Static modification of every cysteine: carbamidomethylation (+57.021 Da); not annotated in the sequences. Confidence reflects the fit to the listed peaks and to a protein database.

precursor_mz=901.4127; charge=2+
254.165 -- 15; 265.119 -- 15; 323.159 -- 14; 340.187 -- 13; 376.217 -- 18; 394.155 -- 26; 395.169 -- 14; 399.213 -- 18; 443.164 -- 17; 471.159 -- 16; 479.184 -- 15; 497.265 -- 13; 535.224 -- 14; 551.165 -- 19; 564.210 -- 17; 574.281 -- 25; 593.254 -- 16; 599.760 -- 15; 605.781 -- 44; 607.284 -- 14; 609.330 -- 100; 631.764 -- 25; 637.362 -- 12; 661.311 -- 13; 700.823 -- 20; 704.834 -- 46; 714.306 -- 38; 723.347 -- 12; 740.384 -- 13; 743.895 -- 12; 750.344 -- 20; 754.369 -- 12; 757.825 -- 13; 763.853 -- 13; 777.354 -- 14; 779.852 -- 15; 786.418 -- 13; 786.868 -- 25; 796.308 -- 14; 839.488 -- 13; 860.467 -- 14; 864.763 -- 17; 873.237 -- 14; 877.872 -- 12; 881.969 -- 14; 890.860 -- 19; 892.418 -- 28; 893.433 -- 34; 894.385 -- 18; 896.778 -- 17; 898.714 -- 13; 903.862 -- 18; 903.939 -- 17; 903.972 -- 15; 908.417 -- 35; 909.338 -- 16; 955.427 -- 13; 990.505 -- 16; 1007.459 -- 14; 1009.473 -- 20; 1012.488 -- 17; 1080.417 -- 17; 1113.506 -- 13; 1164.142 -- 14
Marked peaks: y5+ = 609.330 | y8+ +MHI = 990.505 | y11++ +WTM = 704.834 | b3+ +TEY = 394.155 | b8+ = 1080.417 | b11++ +IPH = 714.306 | b12++ +V = 763.853 | y12-H2O++ = 777.354 | precursor-H2O++ = 892.418 | int. EYW = 479.184
Possible peptides:
1. TEYWTMMHIPHVEK, 90%
Modified residues: none
Elemental formula: C82H120N20O22S2
Error: -12.1 ppm
Cleavages seen: 6 of 13
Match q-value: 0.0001
Precursor neutral mass: 1800.811 Da

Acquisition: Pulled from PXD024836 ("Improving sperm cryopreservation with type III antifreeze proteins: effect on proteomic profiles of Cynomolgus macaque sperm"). The sample: organism: Macaca fascicularis; material: sperm. The proteins underwent trypsin digestion. Instrument = timsTOF Pro.